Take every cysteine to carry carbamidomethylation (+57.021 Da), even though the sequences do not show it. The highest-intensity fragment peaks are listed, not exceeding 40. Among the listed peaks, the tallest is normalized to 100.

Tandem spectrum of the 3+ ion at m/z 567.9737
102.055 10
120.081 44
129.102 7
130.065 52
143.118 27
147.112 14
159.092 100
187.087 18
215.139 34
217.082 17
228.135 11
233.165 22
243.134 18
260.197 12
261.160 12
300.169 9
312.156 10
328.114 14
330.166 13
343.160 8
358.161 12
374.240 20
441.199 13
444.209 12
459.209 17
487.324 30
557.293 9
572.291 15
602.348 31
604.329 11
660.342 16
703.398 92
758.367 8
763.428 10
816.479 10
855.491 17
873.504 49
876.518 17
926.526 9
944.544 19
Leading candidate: LEDTLWAGLTDLNIK
Probability: 99%
Calculated mass: 1700.8985 Da
Precursor mass error: +0.5 ppm
Explained intensity: 70%
Bonds covered: 13 of 14
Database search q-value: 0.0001
Protein match: 3-ketoacyl-CoA thiolase, mitochondrial (acaa2, Q7ZVG1)
Precursor neutral mass: 1700.899 Da
Residues the ladder does not order: L1-E2
Ions assigned: 102.055 [imm. E], 129.102 [y(1)-H2O], 147.112 [y(1)], 159.092 [imm. W], 215.139 [a(2)], 217.082 [int. DT], 228.135 [int. LN], 243.134 [b(2)], 260.197 [y(2)], 300.169 [int. LW], 330.166 [a(3)], 343.160 [int. DLN], 358.161 [b(3)], 374.240 [y(3)], 441.199 [b(4)-H2O], 444.209 [int. TDLN], 459.209 [b(4)], 487.324 [y(4)], 572.291 [b(5)], 602.348 [y(5)], 703.398 [y(6)], 758.367 [b(6)], 816.479 [y(7)], 855.491 [y(8)-H2O], 873.504 [y(8)], 926.526 [y(9)-H2O], 944.544 [y(9)]

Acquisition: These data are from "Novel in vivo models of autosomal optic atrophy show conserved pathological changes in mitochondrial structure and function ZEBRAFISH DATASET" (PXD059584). Sample origin: Danio rerio. Proteins were proteolysed with trypsin. The peptides were measured on Q Exactive. Charge deconvolution was applied to those fragments whose charge was readable.